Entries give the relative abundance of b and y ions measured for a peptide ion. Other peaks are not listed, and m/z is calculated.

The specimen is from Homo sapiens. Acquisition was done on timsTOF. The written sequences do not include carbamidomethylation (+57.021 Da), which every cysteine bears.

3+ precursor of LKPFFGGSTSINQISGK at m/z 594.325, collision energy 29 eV
291.17	32	y3
404.25	13	y4
423.74	27	y8²⁺
474.26	13	y9²⁺
511.77	22	b10²⁺
517.78	33	y10²⁺
532.31	11	y5
625.33	28	b12²⁺
633.38	10	b5
646.35	100	y6
648.33	16	y13²⁺
689.36	24	b13²⁺
690.40	10	b6
747.42	19	b7
759.44	20	y7
770.39	20	y15²⁺
789.42	8	b15²⁺
834.44	9	y16²⁺
834.45	13	b8
846.47	35	y8
935.50	6	b9
947.52	8	y9
1022.53	21	b10
1135.61	7	b11
1148.59	17	y12
1249.66	13	b12
1295.66	13	y13

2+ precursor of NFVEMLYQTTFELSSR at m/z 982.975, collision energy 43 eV
262.12	87	b2
361.19	80	b3
462.27	74	y4
490.23	85	b4
621.27	75	b5
734.35	100	b6
738.38	61	y6
839.43	56	y7
940.47	81	y8
1068.53	42	y9
1231.60	39	y10

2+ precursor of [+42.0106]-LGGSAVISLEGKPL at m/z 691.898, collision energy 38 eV
213.12	14	b2
229.15	26	y2
270.14	29	b3
357.18	44	b4
357.25	8	y3
414.27	21	y4
428.21	60	b5
527.28	55	b6
543.31	36	y5
640.37	32	b7
656.40	10	y6
727.40	25	b8
743.43	23	y7
856.51	100	y8
955.58	13	y9
1026.55	12	b11
1026.62	18	y10
1154.64	11	b12
1170.67	16	y12
1227.69	8	y13

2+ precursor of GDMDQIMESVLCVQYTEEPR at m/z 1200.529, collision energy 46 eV
272.17	51	y2
401.21	47	y3
530.26	43	y4
547.18	38	b5
631.30	100	y5
660.27	76	b6
791.31	52	b7
794.37	28	y6
920.35	40	b8
922.43	71	y7
1007.38	28	b9
1021.49	31	y8
1106.45	48	b10
1181.53	43	y9
1219.53	46	b11
1294.61	14	y10
1393.68	32	y11
1478.63	27	b13
1606.69	24	b14
1609.75	33	y13

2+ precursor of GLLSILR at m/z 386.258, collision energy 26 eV
288.20	25	y2
401.29	28	y3
488.32	100	y4
601.40	60	y5
714.49	13	y6

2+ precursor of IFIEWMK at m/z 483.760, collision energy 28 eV
261.16	46	b2
278.15	67	y2
464.23	100	y3
593.28	99	y4
689.37	36	b5
706.36	45	y5
853.43	69	y6

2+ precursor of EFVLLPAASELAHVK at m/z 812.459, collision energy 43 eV
277.12	38	b2
376.19	52	b3
383.24	50	y3
454.28	28	y4
489.27	56	b4
567.36	50	y5
602.35	51	b5
696.40	32	y6
783.44	36	y7
841.48	32	b8
854.47	41	y8
925.51	100	y9
1022.56	63	y10
1135.65	62	y11
1248.73	34	y12

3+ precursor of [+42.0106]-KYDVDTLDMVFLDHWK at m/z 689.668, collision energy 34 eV
333.19	30	y2
382.68	21	b6²⁺
423.22	31	y6²⁺
439.22	14	b7²⁺
449.20	9	b3
470.25	6	y3
472.75	20	y7²⁺
496.73	19	b8²⁺
538.27	20	y8²⁺
548.27	15	b4
562.25	19	b9²⁺
585.28	17	y4
595.79	7	y9²⁺
652.33	8	y10²⁺
663.30	48	b5
698.36	37	y5
702.85	19	y11²⁺
760.37	12	y12²⁺
764.35	61	b6
799.38	5	b13²⁺
845.43	100	y6
867.41	13	y14²⁺
867.91	14	b14²⁺
877.43	21	b7
944.50	37	y7
948.95	11	y15²⁺
960.95	7	b15²⁺
992.46	33	b8
1075.54	11	y8
1123.50	9	b9
1190.57	7	y9
1222.57	15	b10
1303.65	12	y10
1369.63	7	b11
1519.72	9	y12

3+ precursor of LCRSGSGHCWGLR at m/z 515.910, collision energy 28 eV
288.20	47	y2
508.21	42	b9²⁺
515.24	65	y9²⁺
517.26	100	b4
531.30	39	y4
636.80	33	y11²⁺
661.31	35	b6
716.82	57	y12²⁺
718.33	43	b7
972.45	22	y8

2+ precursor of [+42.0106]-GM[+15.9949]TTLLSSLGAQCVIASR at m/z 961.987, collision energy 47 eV
333.19	57	y3
705.37	57	y6
833.43	100	y7
961.49	68	y9
962.49	98	b9
1074.57	44	y10
1161.60	39	y11
1248.64	45	y12
1361.72	57	y13